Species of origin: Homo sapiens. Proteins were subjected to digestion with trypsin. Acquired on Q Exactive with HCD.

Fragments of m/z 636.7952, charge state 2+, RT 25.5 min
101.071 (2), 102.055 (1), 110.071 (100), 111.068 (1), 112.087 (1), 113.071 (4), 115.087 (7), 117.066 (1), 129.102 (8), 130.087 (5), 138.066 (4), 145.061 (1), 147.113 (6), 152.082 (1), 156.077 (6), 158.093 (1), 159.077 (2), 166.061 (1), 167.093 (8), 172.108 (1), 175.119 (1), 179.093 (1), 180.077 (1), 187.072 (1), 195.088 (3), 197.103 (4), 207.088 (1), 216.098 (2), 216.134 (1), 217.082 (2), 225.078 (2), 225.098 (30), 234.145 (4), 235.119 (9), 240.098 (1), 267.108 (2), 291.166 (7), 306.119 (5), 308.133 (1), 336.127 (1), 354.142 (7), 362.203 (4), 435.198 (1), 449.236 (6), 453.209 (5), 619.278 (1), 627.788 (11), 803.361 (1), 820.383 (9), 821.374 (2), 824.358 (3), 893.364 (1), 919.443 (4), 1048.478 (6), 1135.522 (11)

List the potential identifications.
#1 HSQ(deam)VGQGESAGSK 0.99

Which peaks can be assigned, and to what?
| m/z | ion |
|---|---|
| 101.071 | Q immonium |
| 102.055 | E immonium |
| 110.071 | H immonium |
| 117.066 | internal GS-28 |
| 129.102 | y(1)-18 |
| 130.087 | y(1)-17 |
| 145.061 | internal GS |
| 147.113 | y(1) |
| 159.077 | internal SA |
| 187.072 | internal GE |
| 197.103 | a(2) |
| 207.088 | b(2)-18 |
| 216.098 | internal SAG |
| 216.134 | y(2)-18 |
| 217.082 | internal SQ(deam) |
| 225.098 | b(2) |
| 234.145 | y(2) |
| 291.166 | y(3) |
| 336.127 | b(3)-18 |
| 354.142 | b(3) |
| 362.203 | y(4) |
| 435.198 | b(4)-18 |
| 449.236 | y(5) |
| 453.209 | b(4) |
| 627.788 | precursor-18(2+) |
| 803.361 | y(9)-17 |
| 820.383 | y(9) |
| 824.358 | b(8) |
| 893.364 | b(9)-18 |
| 919.443 | y(10) |
| 1048.478 | y(11) |
| 1135.522 | y(12) |

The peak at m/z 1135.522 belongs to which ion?
The peak at m/z 1135.522 is y(12): the last 12 residues (SQVGQGESAGSK), charge 1+.